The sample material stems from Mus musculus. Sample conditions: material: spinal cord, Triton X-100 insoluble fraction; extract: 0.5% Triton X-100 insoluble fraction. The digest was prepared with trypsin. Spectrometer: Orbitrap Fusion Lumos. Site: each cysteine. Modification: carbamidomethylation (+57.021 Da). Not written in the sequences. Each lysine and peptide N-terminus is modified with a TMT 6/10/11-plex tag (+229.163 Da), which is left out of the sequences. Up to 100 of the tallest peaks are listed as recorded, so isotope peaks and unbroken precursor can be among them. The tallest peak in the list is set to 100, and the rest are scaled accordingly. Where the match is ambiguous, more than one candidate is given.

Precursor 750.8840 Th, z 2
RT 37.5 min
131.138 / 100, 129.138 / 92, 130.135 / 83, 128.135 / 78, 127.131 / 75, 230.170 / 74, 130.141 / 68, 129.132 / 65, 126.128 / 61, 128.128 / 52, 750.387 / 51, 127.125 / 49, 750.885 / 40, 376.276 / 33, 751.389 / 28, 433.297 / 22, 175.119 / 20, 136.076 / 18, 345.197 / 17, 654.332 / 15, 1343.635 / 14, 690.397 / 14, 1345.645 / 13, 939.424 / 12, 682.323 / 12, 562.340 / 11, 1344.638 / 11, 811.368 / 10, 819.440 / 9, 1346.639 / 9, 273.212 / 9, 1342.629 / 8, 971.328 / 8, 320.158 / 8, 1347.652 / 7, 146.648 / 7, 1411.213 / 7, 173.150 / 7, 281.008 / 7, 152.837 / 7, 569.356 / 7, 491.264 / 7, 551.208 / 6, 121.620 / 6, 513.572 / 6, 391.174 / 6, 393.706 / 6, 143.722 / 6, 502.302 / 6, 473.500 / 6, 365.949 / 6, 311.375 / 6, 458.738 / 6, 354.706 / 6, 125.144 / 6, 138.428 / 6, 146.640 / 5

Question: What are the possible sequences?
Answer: DSSYEQEGK (prob. 0.99)

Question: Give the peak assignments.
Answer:
126.13 → reporter
127.13 → reporter
127.13 → reporter
128.13 → reporter
128.14 → reporter
129.13 → reporter
129.14 → reporter
130.14 → reporter
130.14 → reporter
131.14 → reporter
136.08 → immonium Y
230.17 → intact tag
345.20 → b1
376.28 → y1
433.30 → y2
491.26 → a3
562.34 → y3
654.33 → a4
682.32 → b4
690.40 → y4
750.89 → parent++
751.39 → parent++ isotope
811.37 → b5
819.44 → y5
939.42 → b6

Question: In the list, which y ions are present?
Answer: y1, y2, y3, y4 and y5.

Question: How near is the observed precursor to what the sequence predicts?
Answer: Expected m/z 750.8828; deviation +1.7 ppm.

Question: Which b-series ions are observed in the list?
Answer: b1, b4, b5 and b6.

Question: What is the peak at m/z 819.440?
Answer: m/z 819.440 corresponds to y5, i.e. the last 5 residues (EQEGK), charge 1+.